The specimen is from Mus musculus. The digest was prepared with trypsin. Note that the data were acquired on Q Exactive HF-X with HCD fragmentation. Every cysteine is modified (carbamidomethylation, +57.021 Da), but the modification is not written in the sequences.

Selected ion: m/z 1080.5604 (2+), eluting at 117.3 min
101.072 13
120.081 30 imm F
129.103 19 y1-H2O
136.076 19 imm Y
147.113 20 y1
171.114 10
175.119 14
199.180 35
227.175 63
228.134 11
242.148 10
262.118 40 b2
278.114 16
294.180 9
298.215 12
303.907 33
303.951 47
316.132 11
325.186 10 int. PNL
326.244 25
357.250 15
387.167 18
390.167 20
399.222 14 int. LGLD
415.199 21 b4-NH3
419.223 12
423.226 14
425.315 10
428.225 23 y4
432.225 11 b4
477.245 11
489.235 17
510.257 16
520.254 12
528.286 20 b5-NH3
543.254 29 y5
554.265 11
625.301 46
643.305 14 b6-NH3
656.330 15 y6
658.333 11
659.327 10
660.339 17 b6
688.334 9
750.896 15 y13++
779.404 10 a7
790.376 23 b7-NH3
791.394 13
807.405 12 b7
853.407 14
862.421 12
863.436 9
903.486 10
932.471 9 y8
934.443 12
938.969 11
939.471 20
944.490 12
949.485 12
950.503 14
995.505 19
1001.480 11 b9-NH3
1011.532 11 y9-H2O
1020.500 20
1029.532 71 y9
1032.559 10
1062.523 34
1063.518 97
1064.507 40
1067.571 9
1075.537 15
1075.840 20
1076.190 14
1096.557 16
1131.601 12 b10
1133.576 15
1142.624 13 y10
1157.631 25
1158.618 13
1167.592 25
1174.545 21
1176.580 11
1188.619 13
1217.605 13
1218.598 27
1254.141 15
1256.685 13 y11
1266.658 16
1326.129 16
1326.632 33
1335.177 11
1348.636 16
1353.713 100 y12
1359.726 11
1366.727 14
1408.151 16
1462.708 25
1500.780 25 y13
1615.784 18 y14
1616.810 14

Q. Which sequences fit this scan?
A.
1. FNLGLDFPNLPYLIDGSHK, near certain, 99%

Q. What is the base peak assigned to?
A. m/z 1353.713 represents y12, namely the last 12 residues (PNLPYLIDGSHK), charge 1+.

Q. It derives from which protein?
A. Glutathione S-transferase Mu 3 (Gstm3, P19639), residues 51 to 69.

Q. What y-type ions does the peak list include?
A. y1, y4, y5, y6, y8, y9, y10, y11, y12, y13 and y14.